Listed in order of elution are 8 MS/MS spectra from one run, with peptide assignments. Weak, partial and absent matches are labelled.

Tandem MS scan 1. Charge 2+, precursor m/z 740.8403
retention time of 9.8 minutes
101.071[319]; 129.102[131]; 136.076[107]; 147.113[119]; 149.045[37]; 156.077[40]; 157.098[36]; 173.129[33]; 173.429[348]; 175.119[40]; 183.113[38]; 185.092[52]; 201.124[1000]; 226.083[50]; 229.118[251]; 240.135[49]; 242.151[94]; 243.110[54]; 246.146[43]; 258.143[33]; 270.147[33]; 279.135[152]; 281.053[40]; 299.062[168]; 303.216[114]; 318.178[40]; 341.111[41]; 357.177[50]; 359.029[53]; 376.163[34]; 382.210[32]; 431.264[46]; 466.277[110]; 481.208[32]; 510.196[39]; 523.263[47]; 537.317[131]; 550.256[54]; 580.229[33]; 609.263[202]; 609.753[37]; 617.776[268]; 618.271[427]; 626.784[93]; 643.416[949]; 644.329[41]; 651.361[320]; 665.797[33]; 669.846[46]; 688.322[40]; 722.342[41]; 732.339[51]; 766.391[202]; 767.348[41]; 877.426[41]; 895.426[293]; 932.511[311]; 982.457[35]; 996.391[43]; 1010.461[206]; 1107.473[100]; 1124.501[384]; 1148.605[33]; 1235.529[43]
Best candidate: DLQNDEDNAYRK
How sure: 99%
Source protein: Small ribosomal subunit protein eS1y (RPS3AB, Q42262); Termini: one end was not made by the enzyme
Fragment annotation:
201.124 → a2
618.271 → y10-NH3++
1124.501 → y9
651.361 → y5
101.071 → imm. Q
895.426 → y7
617.776 → y10-H2O++
229.118 → b2
1010.461 → y8
766.391 → y6
537.317 → y4
129.102 → y1-H2O
147.113 → y1
303.216 → y2
466.277 → y3
136.076 → imm. Y
1107.473 → y9-NH3
242.151 → int(LQ)
626.784 → y10++
243.110 → int(QN)
357.177 → b3
1235.529 → y10-NH3
877.426 → y7-H2O

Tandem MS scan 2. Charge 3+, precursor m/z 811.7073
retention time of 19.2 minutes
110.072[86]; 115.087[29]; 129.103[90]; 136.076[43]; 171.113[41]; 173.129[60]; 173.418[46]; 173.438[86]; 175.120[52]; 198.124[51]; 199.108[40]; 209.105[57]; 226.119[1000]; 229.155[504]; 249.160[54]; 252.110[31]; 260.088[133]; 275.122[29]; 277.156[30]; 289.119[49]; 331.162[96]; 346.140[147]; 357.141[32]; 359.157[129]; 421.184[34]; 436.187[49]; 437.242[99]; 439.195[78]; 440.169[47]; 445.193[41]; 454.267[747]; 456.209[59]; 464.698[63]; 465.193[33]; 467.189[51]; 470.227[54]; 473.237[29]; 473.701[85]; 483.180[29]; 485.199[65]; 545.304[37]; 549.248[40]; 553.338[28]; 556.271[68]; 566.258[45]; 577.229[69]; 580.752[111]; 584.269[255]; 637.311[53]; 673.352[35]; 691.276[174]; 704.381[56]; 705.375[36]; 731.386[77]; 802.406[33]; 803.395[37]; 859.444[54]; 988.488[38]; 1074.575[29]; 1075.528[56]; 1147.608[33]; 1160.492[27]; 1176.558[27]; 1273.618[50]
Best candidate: HAC[Carbamidomethyl]AHNPTGVDPTSEQWEQIR
How sure: 99%
Termini: one end was not made by the enzyme
Fragment annotation:
691.276 → b6
346.140 → b6++
580.752 → b11++
110.072 → imm. H
473.701 → b9++
731.386 → y5
577.229 → b5
464.698 → b9-H2O++
209.105 → b2
1075.528 → y8
470.227 → int(PTGVD)
859.444 → y6
637.311 → y10++
175.120 → y1
1273.618 → y10
436.187 → b8-H2O++
289.119 → b5++
440.169 → b4
445.193 → b8++
988.488 → y7
545.304 → y4
465.193 → b9-NH3++
483.180 → int(C[Carbamidomethyl]AHN)
1160.492 → b11
1176.558 → y9

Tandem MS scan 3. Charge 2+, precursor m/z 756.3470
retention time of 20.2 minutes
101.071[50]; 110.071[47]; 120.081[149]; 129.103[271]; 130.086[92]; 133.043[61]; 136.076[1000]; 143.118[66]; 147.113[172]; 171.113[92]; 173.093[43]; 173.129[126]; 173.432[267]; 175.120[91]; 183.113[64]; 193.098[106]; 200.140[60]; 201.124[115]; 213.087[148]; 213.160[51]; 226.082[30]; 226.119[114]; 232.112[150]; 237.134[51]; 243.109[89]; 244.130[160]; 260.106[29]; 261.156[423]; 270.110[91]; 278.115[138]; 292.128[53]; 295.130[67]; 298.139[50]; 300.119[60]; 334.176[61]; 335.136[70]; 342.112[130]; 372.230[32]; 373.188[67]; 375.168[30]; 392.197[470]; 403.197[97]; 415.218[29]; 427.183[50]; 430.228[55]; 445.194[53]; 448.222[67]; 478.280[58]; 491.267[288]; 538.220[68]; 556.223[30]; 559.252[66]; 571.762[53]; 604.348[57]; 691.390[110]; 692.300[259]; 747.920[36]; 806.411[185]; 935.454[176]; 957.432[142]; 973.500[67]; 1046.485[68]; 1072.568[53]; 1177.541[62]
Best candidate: VGPDSVGAHPGPVC[Carbamidomethyl]Y
How sure: 25%
Fragment annotation:
136.076 → imm. Y
129.103 → a2
692.300 → y6
244.130 → int(SVG)
957.432 → y9
342.112 → y2
226.119 → int(SVG-H2O)
270.110 → int(GPD)
133.043 → imm. C(cam)
300.119 → int(PDS)
110.071 → imm. H

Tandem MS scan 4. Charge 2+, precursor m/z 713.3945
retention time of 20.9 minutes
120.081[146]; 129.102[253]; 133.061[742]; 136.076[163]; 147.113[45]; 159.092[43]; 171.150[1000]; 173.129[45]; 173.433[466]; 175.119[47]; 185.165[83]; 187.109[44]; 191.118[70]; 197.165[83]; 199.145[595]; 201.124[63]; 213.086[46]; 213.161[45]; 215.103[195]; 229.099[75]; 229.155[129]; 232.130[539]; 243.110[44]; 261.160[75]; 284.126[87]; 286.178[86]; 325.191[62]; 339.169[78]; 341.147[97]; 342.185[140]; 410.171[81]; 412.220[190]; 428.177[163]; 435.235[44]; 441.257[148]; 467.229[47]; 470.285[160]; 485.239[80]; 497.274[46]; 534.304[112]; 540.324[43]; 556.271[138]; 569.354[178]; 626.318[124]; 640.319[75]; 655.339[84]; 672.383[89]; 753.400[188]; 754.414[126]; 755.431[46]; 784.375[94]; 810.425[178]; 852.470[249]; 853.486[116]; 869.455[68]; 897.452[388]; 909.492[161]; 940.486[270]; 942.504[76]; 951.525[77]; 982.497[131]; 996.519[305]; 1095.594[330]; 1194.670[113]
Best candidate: VVSGPGEKPMIVVN
How sure: 99%
Termini: one end was not made by the enzyme
Fragment annotation:
171.150 → a2
133.061 → y1
199.145 → b2
232.130 → y2
1095.594 → b11
215.103 → y2-NH3
412.220 → int(PGEK)
470.285 → int(KPMI)
441.257 → int(PMIV)
342.185 → int(PMI)
982.497 → b10
754.414 → b8
626.318 → b7
1194.670 → b12
341.147 → int(GPGE)
672.383 → y6
284.126 → int(PGE)
286.178 → b3
655.339 → y13-NH3++
185.165 → int(IV-CO)
640.319 → int(PGEKPM)
325.191 → b4-H2O
497.274 → b6
213.161 → int(IV)
187.109 → int(VS)
540.324 → int(PMIVV)

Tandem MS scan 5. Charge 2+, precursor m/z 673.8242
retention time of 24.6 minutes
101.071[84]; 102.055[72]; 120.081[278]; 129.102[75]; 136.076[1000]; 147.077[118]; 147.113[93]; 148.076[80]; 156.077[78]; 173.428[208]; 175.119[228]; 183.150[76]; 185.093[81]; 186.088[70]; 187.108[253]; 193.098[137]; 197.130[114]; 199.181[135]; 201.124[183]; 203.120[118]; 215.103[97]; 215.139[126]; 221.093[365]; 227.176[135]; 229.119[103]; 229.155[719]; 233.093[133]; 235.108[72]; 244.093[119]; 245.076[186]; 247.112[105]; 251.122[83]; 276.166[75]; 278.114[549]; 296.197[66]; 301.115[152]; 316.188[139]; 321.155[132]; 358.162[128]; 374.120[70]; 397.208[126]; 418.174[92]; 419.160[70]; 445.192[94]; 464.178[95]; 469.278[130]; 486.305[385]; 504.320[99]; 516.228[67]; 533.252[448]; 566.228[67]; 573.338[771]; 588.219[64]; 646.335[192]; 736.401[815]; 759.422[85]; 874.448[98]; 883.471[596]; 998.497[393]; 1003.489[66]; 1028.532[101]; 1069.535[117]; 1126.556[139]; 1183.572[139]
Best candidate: YGGADFYSPITR
How sure: 99%
Source protein: Heat shock 70 kDa protein 2 (HSP70-2, P22954); Termini: one end was not made by the enzyme
Fragment annotation:
136.076 → imm. Y
736.401 → y6
573.338 → y5
883.471 → y7
278.114 → b3
998.497 → y8
486.305 → y4
221.093 → b2
120.081 → imm. F
175.119 → y1
301.115 → int(GGAD)
1183.572 → y11
1126.556 → y10
193.098 → a2
469.278 → y4-NH3
215.139 → int(IT)
244.093 → int(GAD)
1069.535 → y9
197.130 → int(IT-H2O)
464.178 → b5
185.093 → int(SP)
276.166 → y2
186.088 → int(GGA)

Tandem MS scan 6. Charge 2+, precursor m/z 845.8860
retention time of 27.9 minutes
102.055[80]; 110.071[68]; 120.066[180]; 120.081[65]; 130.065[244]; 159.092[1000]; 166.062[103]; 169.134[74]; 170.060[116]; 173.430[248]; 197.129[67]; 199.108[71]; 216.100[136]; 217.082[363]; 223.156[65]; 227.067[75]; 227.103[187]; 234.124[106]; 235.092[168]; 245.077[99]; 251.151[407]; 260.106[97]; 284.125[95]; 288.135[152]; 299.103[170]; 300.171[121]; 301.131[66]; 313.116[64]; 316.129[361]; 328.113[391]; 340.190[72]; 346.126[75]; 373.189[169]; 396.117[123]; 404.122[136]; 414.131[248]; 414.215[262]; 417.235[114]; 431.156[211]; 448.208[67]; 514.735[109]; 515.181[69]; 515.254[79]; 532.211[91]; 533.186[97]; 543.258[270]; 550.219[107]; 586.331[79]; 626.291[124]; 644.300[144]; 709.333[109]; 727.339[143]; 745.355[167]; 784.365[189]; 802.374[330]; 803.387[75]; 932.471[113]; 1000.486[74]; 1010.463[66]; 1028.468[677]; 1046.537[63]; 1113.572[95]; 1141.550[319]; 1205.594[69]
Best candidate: IHYETTGPEIWEDT
How sure: 99%
Source protein: Cysteine synthase, chloroplastic/chromoplastic (OASB, P47999); Termini: one end was not made by the enzyme
Fragment annotation:
159.092 → imm. W
1028.468 → b9
251.151 → b2
217.082 → y2-H2O
316.129 → int(WE)
802.374 → b7
1141.550 → b10
543.258 → b4
414.215 → b3
431.156 → int(WED)
784.365 → b7-H2O
227.103 → int(PE)
120.066 → y1
235.092 → y2
745.355 → b6
288.135 → int(WE-CO)
644.300 → b5
727.339 → b6-H2O
626.291 → b5-H2O
300.171 → int(IW)
514.735 → b9++
550.219 → y4
245.077 → int(ED)
284.125 → int(GPE)
532.211 → y4-H2O
102.055 → y1-H2O
227.067 → int(ED-H2O)
346.126 → y3-H2O
340.190 → int(PEI)
199.108 → int(PE-CO)
110.071 → imm. H
1010.463 → b9-H2O
301.131 → int(HY)
223.156 → a2

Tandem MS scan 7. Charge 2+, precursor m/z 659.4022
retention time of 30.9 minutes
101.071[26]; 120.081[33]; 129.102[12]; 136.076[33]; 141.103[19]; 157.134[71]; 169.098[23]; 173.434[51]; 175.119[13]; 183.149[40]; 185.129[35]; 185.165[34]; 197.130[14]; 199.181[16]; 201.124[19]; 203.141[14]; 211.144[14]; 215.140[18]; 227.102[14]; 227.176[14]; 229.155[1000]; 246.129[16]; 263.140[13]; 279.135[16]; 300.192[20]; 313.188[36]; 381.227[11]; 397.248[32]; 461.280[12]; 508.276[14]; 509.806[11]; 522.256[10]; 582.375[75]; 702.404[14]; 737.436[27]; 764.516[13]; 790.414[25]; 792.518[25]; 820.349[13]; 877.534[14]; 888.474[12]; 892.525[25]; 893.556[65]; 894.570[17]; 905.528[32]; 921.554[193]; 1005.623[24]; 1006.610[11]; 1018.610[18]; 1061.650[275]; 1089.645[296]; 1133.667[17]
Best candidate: AIQLRPLEPAPI
How sure: 99%
Termini: one end was not made by the enzyme
Fragment annotation:
229.155 → y2
1089.645 → b10
1061.650 → a10
921.554 → b8
582.375 → b5
157.134 → a2
893.556 → a8
313.188 → b3
185.129 → b2
397.248 → y4
101.071 → imm. Q
792.518 → b7
892.525 → y8
169.098 → int(PA)
300.192 → y3
141.103 → int(PA-CO)
1018.610 → b9
1133.667 → y10
211.144 → y2-H2O
227.102 → int(EP)
508.276 → y5-H2O
764.516 → a7
461.280 → b8++
509.806 → b9++

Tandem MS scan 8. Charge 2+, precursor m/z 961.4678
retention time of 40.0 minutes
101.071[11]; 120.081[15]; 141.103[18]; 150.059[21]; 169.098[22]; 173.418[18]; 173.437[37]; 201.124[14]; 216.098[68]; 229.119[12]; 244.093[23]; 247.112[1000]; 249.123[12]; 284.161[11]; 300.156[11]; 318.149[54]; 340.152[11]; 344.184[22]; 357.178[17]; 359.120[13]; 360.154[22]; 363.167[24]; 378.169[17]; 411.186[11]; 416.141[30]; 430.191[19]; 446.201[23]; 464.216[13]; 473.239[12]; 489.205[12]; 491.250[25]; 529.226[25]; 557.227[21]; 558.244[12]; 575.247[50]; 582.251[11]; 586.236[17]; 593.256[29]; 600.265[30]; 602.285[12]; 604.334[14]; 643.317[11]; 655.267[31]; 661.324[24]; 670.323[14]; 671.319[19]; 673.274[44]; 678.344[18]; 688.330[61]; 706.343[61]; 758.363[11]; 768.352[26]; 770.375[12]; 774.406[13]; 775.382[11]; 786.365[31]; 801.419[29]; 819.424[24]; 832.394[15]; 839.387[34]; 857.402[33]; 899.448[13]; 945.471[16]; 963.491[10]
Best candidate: SQFTELISGLGDQDLAPM
How sure: 99%
Source protein: Probable nucleolar protein 5-2 (NOP5-2, Q9MAB3); Termini: one end was not made by the enzyme
Fragment annotation:
247.112 → y2
216.098 → b2
688.330 → b6-H2O
706.343 → b6
318.149 → y3
575.247 → b5-H2O
416.141 → int(GDQD)
593.256 → b5
801.419 → b7-H2O
491.250 → int(FTEL)
819.424 → b7
363.167 → b3
446.201 → b4-H2O
244.093 → int(DQ)
360.154 → int(FTE-H2O)
344.184 → int(TEL)
169.098 → int(AP)
150.059 → y1
678.344 → a6
141.103 → int(AP-CO)
357.178 → int(QDL)
378.169 → int(FTE)
945.471 → b9-H2O
120.081 → imm. F
201.124 → int(IS)
464.216 → b4
359.120 → int(DQD)
229.119 → int(DL)
249.123 → int(FT)
300.156 → int(DLA)
101.071 → imm. Q

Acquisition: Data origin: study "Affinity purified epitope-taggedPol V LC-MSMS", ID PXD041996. Organism: Arabidopsis thaliana. RNA polymerase V was affinity purified from an Arabidopsis thaliana T87 cell line stably expressing FLAG-tagged NRPE1 and analysed by LC-MS/MS to confirm its subunit composition, supporting a cryo-EM structure of the Pol V elongation complex bound to KTF1. A single run was acquired. Conditions of this sample: strain: T87 cell line; material: cultured cells; genotype: stably expressing 3xFLAG-10xHis-NRPE1 and GFP; extract: anti-FLAG affinity purified Pol V complex; medium: JPL3 medium. Digest: trypsin. MS/MS on Q Exactive, fragmentation by HCD.